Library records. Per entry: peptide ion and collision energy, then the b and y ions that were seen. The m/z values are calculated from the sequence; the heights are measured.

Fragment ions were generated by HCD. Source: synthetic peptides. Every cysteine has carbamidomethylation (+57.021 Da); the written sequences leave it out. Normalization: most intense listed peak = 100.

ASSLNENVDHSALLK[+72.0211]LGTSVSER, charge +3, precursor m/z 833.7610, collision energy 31
  159.076, 10 "b2"
  175.119, 16 "y1"
  246.108, 6 "b3"
  304.162, 3 "y2"
  339.674, 1 "y6(2+)"
  359.193, 5 "b4"
  368.185, 1 "y7(2+)"
  391.194, 10 "y3"
  424.727, 1 "y8(2+)"
  473.235, 3 "b5"
  490.262, 8 "y4"
  524.785, 3 "y9(2+)"
  534.241, 2 "b10(2+)"
  577.294, 13 "y5"
  577.757, 2 "b11(2+)"
  581.327, 2 "y10(2+)"
  602.278, 3 "b6"
  613.276, 3 "b12(2+)"
  637.869, 1 "y11(2+)"
  669.818, 4 "b13(2+)"
  678.342, 17 "y6"
  726.360, 1 "b14(2+)"
  735.363, 100 "y7"
  785.433, 2 "y14(2+)"
  815.389, 5 "b8"
  826.418, 2 "b15(2+)"
  842.947, 2 "y15(2+)"
  848.447, 61 "y8"
  882.960, 1 "b16(2+)"
  892.481, 1 "y16(2+)"
  911.471, 1 "b17(2+)"
  949.503, 4 "y17(2+)"
  1005.511, 3 "b19(2+)"
  1014.024, 4 "y18(2+)"
  1048.563, 23 "y9"
  1067.475, 4 "b10"
  1071.045, 8 "y19(2+)"
  1127.587, 5 "y20(2+)"
  1154.507, 2 "b11"
  1161.647, 9 "y10"
  1171.103, 3 "y21(2+)"
  1214.619, 1 "y22(2+)"
  1225.544, 7 "b12"
  1274.731, 2 "y11"
  1338.628, 12 "b13"
  1345.769, 3 "y12"
  1432.801, 3 "y13"
  1451.713, 15 "b14"
  1569.859, 1 "y14"
  1651.829, 3 "b15"
  1684.886, 1 "y15"

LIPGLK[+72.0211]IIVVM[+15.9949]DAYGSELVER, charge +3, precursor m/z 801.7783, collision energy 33
  175.119, 28 "y1"
  227.175, 5 "b2"
  304.162, 5 "y2"
  324.228, 1 "b3"
  381.250, 11 "b4"
  403.230, 8 "y3"
  494.334, 4 "b5"
  512.259, 2 "y9(2+)"
  645.357, 1 "y5"
  732.389, 3 "y6"
  789.410, 11 "y7"
  836.473, 100 "b15(2+)"
  1023.511, 2 "y9"
  1671.939, 12 "b15"

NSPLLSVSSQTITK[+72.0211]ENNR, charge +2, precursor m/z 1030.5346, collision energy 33
  175.119, 14 "y1"
  202.082, 7 "b2"
  299.135, 23 "b3"
  403.205, 10 "y3"
  412.219, 20 "b4"
  525.303, 8 "b5"
  532.247, 10 "y4"
  732.363, 17 "y5"
  833.411, 39 "y6"
  946.495, 14 "y7"
  1047.543, 25 "y8"
  1175.601, 26 "y9"
  1262.634, 37 "y10"
  1349.666, 100 "y11"
  1448.734, 26 "y12"
  1535.766, 84 "y13"
  1648.850, 26 "y14"

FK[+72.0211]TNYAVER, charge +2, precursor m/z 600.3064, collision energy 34
  175.119, 13 "y1"
  304.162, 5 "y2"
  348.192, 17 "b2"
  403.230, 6 "y3"
  449.239, 4 "b3"
  474.267, 13 "y4"
  526.772, 1 "y8(2+)"
  563.282, 1 "b4"
  637.330, 11 "y5"
  751.373, 24 "y6"
  852.421, 100 "y7"
  1052.537, 11 "y8"

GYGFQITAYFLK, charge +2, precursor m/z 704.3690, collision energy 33
  147.113, 58 "y1"
  221.092, 100 "b2"
  260.197, 36 "y2"
  278.114, 2 "b3"
  407.265, 8 "y3"
  594.327, 24 "y10(2+)"
  675.858, 6 "y11(2+)"
  1001.473, 68 "b9"
  1148.541, 83 "b10"
  1187.646, 51 "y10"
  1261.625, 32 "b11"

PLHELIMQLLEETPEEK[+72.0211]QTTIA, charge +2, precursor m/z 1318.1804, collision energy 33
  203.139, 10 "y2"
  211.144, 7 "b2"
  348.203, 14 "b3"
  477.246, 49 "b4"
  590.330, 100 "b5"
  703.414, 77 "b6"
  834.454, 46 "b7"
  962.513, 62 "b8"
  1075.597, 74 "b9"
  1188.681, 37 "b10"
  1317.724, 20 "b11"
  1446.766, 21 "b12"
  1547.814, 18 "b13"

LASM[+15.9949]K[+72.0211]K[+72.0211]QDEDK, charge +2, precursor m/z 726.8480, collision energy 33
  147.113, 23 "y1"
  185.128, 39 "b2"
  262.140, 42 "y2"
  272.160, 15 "b3"
  391.182, 17 "y3"
  419.196, 5 "b4"
  506.209, 48 "y4"
  517.754, 11 "y7(2+)"
  591.271, 17 "y8(2+)"
  619.312, 7 "b5"
  634.268, 51 "y5"
  634.787, 37 "y9(2+)"
  670.306, 11 "y10(2+)"
  819.428, 5 "b6"
  834.384, 97 "y6"
  947.487, 3 "b7"
  1034.500, 100 "y7"
  1181.535, 18 "y8"
  1268.568, 50 "y9"
  1339.605, 15 "y10"

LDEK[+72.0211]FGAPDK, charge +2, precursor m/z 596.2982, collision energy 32
  147.113, 59 "y1"
  229.118, 72 "b2"
  262.140, 38 "y2"
  358.161, 17 "b3"
  359.193, 100 "y3"
  417.721, 7 "y7(2+)"
  430.230, 26 "y4"
  465.732, 4 "b8(2+)"
  482.243, 8 "y8(2+)"
  487.251, 50 "y5"
  539.756, 5 "y9(2+)"
  558.277, 17 "b4"
  634.320, 94 "y6"
  834.436, 25 "y7"
  963.478, 19 "y8"
  1045.484, 1 "b9"
  1078.505, 38 "y9"

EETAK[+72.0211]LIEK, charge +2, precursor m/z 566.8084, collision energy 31
  147.113, 71 "y1"
  259.092, 32 "b2"
  276.155, 71 "y2"
  351.723, 5 "y5(2+)"
  360.140, 4 "b3"
  387.242, 13 "y6(2+)"
  389.239, 65 "y3"
  437.766, 19 "y7(2+)"
  502.287, 10 "y8(2+)"
  502.324, 96 "y4"
  631.293, 2 "b5"
  702.440, 100 "y5"
  744.377, 2 "b6"
  773.477, 67 "y6"
  857.461, 1 "b7"
  874.524, 100 "y7"
  986.504, 1 "b8"
  1003.567, 2 "y8"

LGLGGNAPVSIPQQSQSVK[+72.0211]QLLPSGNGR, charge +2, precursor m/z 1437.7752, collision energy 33
  175.119, 4 "y1"
  232.140, 4 "y2"
  403.205, 5 "y4"
  490.237, 4 "y5"
  583.320, 12 "b7"
  587.290, 100 "y6"
  700.374, 23 "y7"
  779.441, 4 "b9"
  813.458, 14 "y8"
  866.473, 5 "b10"
  941.516, 8 "y9"
  979.557, 6 "b11"
  1141.632, 14 "y10"
  1240.701, 4 "y11"
  1327.733, 3 "y12"
  1455.791, 4 "y13"
  1542.823, 7 "y14"
  1895.993, 31 "y17"

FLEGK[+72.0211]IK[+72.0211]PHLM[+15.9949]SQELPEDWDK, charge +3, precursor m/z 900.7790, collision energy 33
  147.113, 12 "y1"
  261.160, 58 "b2"
  262.140, 19 "y2"
  390.202, 10 "b3"
  395.174, 3 "y6(2+)"
  447.224, 4 "b4"
  448.219, 35 "y3"
  516.238, 3 "y8(2+)"
  563.246, 21 "y4"
  647.340, 6 "b5"
  692.289, 5 "y5"
  760.424, 2 "b6"
  789.341, 100 "y6"
  822.372, 22 "y13(2+)"
  870.898, 53 "y14(2+)"
  902.425, 19 "y7"
  960.540, 2 "b7"
  970.957, 24 "y15(2+)"
  1027.499, 18 "y16(2+)"
  1031.468, 10 "y8"
  1127.557, 4 "y17(2+)"
  1156.067, 18 "y18(2+)"
  1159.527, 3 "y9"
  1220.589, 13 "y19(2+)"
  1246.559, 13 "y10"
  1277.131, 2 "y20(2+)"
  1393.594, 10 "y11"
  1506.678, 9 "y12"
  1643.737, 4 "y13"
  1740.790, 18 "y14"